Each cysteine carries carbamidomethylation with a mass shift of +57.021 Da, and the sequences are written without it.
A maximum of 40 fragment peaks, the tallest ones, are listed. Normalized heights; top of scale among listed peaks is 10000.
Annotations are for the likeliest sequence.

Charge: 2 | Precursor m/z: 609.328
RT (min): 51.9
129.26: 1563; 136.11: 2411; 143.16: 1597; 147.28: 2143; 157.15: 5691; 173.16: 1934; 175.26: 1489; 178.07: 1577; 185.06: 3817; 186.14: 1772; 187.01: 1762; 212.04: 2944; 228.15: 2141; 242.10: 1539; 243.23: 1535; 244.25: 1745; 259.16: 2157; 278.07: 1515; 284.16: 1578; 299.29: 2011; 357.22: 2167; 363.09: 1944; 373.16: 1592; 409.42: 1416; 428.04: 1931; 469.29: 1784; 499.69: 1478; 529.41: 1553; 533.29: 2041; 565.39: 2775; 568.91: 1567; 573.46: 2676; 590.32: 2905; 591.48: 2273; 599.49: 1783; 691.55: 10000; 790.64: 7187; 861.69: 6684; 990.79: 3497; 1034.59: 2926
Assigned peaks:
175.26,y1
590.32,y5
691.55,y6
790.64,y7
861.69,y8
990.79,y9
228.15,b3
357.22,b4
157.15,y1-H2O
259.16,y2-NH3
573.46,y5-NH3
Proposed sequence: GGIEAVTSQVTR, probability 0.99
Chemical formula: C50H88N16O19 | Monoisotopic mass: 1216.6412 Da | Bond coverage: 6 of 11 | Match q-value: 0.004 | Source protein: DegV domain-containing protein DR_0500 (DR_0500, Q9RX15) | Position in protein: 208-219 | Taxon: Deinococcus radiodurans

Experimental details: The digest was prepared with trypsin. Fragment ions were generated by HCD. Fragment masses are of low resolution, good to about 0.5 m/z.